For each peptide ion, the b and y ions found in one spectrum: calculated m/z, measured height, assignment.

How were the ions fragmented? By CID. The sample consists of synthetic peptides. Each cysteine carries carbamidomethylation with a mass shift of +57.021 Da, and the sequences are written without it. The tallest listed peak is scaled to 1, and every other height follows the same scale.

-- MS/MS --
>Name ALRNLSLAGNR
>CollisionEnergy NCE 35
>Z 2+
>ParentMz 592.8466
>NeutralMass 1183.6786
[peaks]
- [175.119, 0.11] y1
- [185.128, 0.04] b2
- [289.162, 0.02] y2
- [341.230, 0.28] b3
- [346.183, 0.15] y3
- [365.714, 0.04] y7++
- [384.740, 0.04] b7++
- [417.220, 0.34] y4
- [420.259, 0.04] b8++
- [448.769, 0.06] b9++
- [455.272, 0.21] b4
- [500.786, 0.26] y9++
- [505.791, 0.11] b10++
- [530.305, 0.28] y5
- [557.328, 0.04] y10++
- [568.357, 0.19] b5
- [617.337, 0.72] y6
- [655.389, 0.15] b6
- [730.421, 0.34] y7
- [768.473, 0.45] b7
- [839.510, 0.64] b8
- [844.464, 1.00] y8
- [896.531, 0.21] b9
- [1010.574, 0.57] b10

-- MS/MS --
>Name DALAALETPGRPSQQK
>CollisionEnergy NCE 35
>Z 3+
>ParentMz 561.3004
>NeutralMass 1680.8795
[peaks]
- [187.071, 0.04] b2
- [300.155, 0.16] b3
- [371.193, 0.15] b4
- [372.212, 0.03] y6++
- [442.230, 0.16] b5
- [449.249, 0.14] y8++
- [499.773, 0.30] y9++
- [548.293, 0.02] b11++
- [555.314, 0.06] b6
- [587.315, 0.02] y5
- [620.836, 0.56] y11++
- [656.354, 0.48] y12++
- [684.356, 0.06] b7
- [691.873, 1.00] y13++
- [748.415, 0.29] y14++
- [785.404, 0.04] b8

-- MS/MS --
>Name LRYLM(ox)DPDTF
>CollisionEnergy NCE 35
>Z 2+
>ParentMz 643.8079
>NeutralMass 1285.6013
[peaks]
- [267.134, 0.06] y2
- [270.192, 0.05] b2
- [382.161, 0.02] y3
- [433.256, 0.01] b3
- [479.214, 0.21] y4
- [510.745, 0.03] b8++
- [546.340, 0.07] b4
- [561.268, 1.00] b9++
- [594.241, 0.14] y5
- [693.375, 0.17] b5
- [741.276, 0.04] y6
- [808.402, 0.33] b6
- [905.455, 0.02] b7
- [1017.423, 0.08] y8
- [1020.482, 0.10] b8
- [1121.530, 0.38] b9

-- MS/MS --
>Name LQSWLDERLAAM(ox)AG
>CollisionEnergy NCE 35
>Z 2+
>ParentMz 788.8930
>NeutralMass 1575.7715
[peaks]
- [242.150, 0.04] b2
- [294.112, 0.09] y3
- [329.182, 0.03] b3
- [365.149, 0.16] y4
- [417.711, 0.01] y8++
- [436.186, 0.04] y5
- [475.224, 0.01] y9++
- [514.762, 0.04] b8++
- [515.261, 0.05] b4
- [531.766, 0.03] y10++
- [549.270, 0.06] y6
- [571.304, 0.05] b9++
- [606.822, 0.03] b10++
- [624.806, 0.05] y11++
- [628.345, 0.06] b5
- [642.341, 0.12] b11++
- [668.322, 0.05] y12++
- [705.371, 0.15] y7
- [715.858, 1.00] b12++
- [732.351, 0.13] y13++
- [743.372, 0.21] b6
- [751.377, 0.68] b13++
- [834.414, 0.17] y8
- [872.415, 0.03] b7
- [949.441, 0.25] y9
- [1028.516, 0.11] b8
- [1062.525, 0.23] y10
- [1141.600, 0.16] b9
- [1212.637, 0.67] b10
- [1248.604, 0.09] y11
- [1283.674, 0.28] b11
- [1335.636, 0.23] y12

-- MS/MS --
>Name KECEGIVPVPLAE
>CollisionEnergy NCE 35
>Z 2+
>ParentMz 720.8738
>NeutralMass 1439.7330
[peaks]
- [219.098, 0.02] y2
- [332.182, 0.01] y3
- [429.234, 0.82] y4
- [506.760, 0.02] b9++
- [528.303, 0.02] y5
- [547.218, 0.03] b4
- [555.287, 0.05] b10++
- [604.240, 0.01] b5
- [611.829, 0.13] b11++
- [625.356, 0.89] y6
- [647.347, 0.57] b12++
- [724.424, 0.27] y7
- [816.392, 1.00] b7
- [894.529, 0.02] y9
- [913.445, 0.01] b8
- [1012.513, 0.93] b9
- [1222.650, 0.11] b11
- [1293.687, 0.01] b12
- [1312.645, 0.01] y12

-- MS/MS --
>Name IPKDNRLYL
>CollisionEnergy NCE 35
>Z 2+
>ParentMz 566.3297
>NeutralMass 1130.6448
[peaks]
- [211.144, 0.01] b2
- [295.165, 0.02] y2
- [339.239, 0.01] b3
- [419.251, 0.01] b7++
- [454.266, 0.03] b4
- [461.261, 0.31] y7++
- [500.782, 0.11] b8++
- [509.788, 1.00] y8++
- [678.393, 0.07] y5
- [793.420, 0.11] y6
- [837.494, 0.02] b7
- [921.515, 0.09] y7
- [1018.568, 0.03] y8